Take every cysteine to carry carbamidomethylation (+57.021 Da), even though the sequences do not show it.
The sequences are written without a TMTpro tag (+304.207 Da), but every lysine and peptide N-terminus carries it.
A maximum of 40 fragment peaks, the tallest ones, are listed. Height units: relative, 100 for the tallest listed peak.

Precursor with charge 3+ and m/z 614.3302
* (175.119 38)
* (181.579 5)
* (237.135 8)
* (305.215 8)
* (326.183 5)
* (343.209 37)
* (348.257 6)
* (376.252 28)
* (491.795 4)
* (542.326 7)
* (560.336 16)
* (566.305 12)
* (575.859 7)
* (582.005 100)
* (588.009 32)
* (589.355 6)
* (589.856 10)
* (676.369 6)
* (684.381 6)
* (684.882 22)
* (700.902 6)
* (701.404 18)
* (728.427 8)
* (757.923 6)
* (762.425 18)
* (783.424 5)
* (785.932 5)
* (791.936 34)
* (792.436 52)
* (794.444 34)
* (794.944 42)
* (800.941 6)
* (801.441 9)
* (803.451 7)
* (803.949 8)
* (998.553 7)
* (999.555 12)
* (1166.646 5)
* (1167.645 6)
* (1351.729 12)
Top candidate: APSPAPRPVPGS[+79.9663]PAR (prob. 99%)
Modifications: phosphorylation on S12 | Chemical formula: C72[13C]7H131N22[15N]2O24P | Theoretical neutral mass: 1839.9681 Da | Error: +0.4 ppm | Share of listed intensity explained: 30% | Cleavages seen: 6 of 14 | From protein: Rootletin (CROCC, Q5TZA2) | Taxon: Homo sapiens | Measured neutral mass: 1839.969 Da
Explained peaks: 175.119 y1, 305.215 intact tag, 326.183 y3-NH3, 343.209 y3, 348.257 a1, 376.252 b1, 542.326 b3-H2O, 560.336 b3, 566.305 y6-H3PO4, 589.355 b9^2, 684.381 y14-H3PO4^2, 700.902 b12-H3PO4^2, 728.427 b5, 762.425 y8-H3PO4

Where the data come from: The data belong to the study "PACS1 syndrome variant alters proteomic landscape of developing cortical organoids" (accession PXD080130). Source species: Homo sapiens. The sample: material: cortical organoids. Proteolysis was carried out with trypsin. The fragmentation method was HCD, and the measurements were made on Orbitrap Fusion Lumos.